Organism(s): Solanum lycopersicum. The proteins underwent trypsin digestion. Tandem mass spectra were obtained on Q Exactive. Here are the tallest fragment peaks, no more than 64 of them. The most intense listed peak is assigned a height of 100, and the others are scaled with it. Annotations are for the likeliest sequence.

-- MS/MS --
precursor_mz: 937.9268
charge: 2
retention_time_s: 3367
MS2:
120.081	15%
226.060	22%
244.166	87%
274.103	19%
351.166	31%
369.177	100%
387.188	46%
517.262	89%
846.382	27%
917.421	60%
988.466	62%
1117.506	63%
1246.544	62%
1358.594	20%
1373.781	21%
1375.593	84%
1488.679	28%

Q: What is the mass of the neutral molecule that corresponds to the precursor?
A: Neutral mass: 1873.839 Da; formula: (m/z − 1.00728) × 2.

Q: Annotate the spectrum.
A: y2 at 244.166, y5 at 517.262, y8 at 846.382, y9 at 917.421, y10 at 988.466, y11 at 1117.506, y12 at 1246.544, y13 at 1375.593, y14 at 1488.679, b4 at 387.188, b13 at 1358.594, b4-H2O at 369.177, int. DGT at 274.103

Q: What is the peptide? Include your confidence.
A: LDGTIEEEAADVDGSEPK
ID confidence: confident

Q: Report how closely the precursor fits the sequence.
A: From the calculated m/z, 937.9287, an error of -2.1 ppm follows.